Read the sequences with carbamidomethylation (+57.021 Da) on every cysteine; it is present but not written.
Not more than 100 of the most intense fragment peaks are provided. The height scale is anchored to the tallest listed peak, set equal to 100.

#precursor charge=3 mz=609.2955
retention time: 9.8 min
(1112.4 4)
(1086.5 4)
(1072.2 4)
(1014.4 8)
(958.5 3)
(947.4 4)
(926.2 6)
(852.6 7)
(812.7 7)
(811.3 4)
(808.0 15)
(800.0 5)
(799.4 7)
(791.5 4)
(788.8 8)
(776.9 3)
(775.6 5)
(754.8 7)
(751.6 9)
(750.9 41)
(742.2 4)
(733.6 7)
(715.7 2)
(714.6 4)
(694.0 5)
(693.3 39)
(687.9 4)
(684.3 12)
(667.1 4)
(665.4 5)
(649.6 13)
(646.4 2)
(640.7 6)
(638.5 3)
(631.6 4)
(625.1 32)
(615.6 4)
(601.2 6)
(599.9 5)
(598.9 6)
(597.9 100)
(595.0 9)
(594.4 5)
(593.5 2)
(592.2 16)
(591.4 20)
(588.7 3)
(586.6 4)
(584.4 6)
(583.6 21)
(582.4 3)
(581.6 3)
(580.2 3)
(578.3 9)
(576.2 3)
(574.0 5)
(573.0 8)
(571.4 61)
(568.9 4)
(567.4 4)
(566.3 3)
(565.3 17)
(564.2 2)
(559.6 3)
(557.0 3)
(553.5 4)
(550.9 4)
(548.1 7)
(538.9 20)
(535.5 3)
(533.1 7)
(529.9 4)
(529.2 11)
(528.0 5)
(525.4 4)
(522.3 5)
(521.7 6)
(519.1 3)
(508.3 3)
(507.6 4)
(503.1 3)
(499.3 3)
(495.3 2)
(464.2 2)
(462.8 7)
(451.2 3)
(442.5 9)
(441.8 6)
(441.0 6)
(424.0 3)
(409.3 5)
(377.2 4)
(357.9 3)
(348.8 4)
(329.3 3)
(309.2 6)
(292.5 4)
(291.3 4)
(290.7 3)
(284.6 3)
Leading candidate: NPNDHPHGGGEGKSPIGR - confident
Elemental formula: C75H116N28O26; Theoretical neutral mass: 1824.8616 Da; Bonds covered: 7 of 17; Protein: Large ribosomal subunit protein uL2 (rplB, A0A2T5IPC1); Organism: Trichococcus patagoniensis; Measured neutral mass: 1824.865 Da; Termini: one end was not made by the enzyme; Order not fixed by the main ion series: D4-H5, P6-H7, G8-E11, G12-K13, S14-R18
Fragment matches:
m/z 571.4: y17^3
m/z 750.9: y15^2
m/z 693.3: y14^2 or b14^2
m/z 625.1: y13^2
m/z 808.0: y16^2
m/z 649.6: b13^2
m/z 529.2: y5
m/z 442.5: y4 or y9-NH3^2
m/z 578.3: b5
m/z 1014.4: y11
m/z 788.8: b16-H2O^2
m/z 1112.4: b11
m/z 714.6: y7
m/z 715.7: y7 M+1

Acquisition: The analysed material came from Trichococcus patagoniensis. Conditions of this sample: strain: DSM 18806T; material: cells; treatment: growth at 0 °C; extract: French press lysate, in-gel tryptic digest; fraction: gel slice c. Peptides were generated by digestion with trypsin. The fragmentation method was CID, and the measurements were made on LTQ Orbitrap. Fragment masses are of low resolution, good to about 0.5 m/z.